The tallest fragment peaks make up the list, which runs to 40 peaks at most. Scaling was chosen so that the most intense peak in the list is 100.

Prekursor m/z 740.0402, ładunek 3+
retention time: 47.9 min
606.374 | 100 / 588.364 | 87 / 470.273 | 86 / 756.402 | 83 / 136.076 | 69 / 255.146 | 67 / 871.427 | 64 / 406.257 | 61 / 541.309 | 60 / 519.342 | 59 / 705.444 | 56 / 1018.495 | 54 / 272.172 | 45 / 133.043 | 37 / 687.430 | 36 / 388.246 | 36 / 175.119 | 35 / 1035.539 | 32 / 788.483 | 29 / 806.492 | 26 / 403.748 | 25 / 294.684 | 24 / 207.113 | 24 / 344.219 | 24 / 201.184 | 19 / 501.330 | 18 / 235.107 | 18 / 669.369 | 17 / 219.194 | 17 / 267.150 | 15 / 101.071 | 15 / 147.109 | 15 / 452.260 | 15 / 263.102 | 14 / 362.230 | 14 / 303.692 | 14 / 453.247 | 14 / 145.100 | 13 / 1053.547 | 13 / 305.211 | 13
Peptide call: (+304.21)-TISVTC(+57.02)SFFN(+0.98)SQAPTPR (confident)
Modifications: an iTRAQ 8-plex tag on the N-terminus, carbamidomethylation on C6 and deamidation on N10; Monoisotopic mass: 2217.1043 Da; Precursor mass error: -2.5 ppm; Intensity explained: 81%; Backbone bonds with an ion: 14 of 16; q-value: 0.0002; Precursor neutral mass: 2217.099 Da; Order not shown by the fragments: C6-S7, P14-T15
Marked peaks:
mz,ion
101.07,imm(Q)
133.04,imm(C(cam))
175.12,y1+
207.11,int(SF-CO)
235.11,int(SF)
255.15,y2-NH3+
263.10,int(FN(+0.98))
272.17,y2+
305.21,cleaved tag
406.26,b1+
452.26,y4-H2O+
453.25,y4-NH3+
470.27,y4+
501.33,b2-H2O+
519.34,b2+
541.31,y5+
588.36,b3-H2O+
606.37,b3+
669.37,y6+
687.43,b4-H2O+
705.44,b4+
756.40,y7+
788.48,b5-H2O+
806.49,b5+
871.43,y8+
1018.50,y9+
1035.54,b7-H2O+
1053.55,b7+

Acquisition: organism=Capra hircus. Experimental condition: strain: Anhui white goat; material: ovary; itraq mix: prepubertal and pubertal ovaries. Proteins were digested with trypsin. The measurements were made on Q Exactive HF.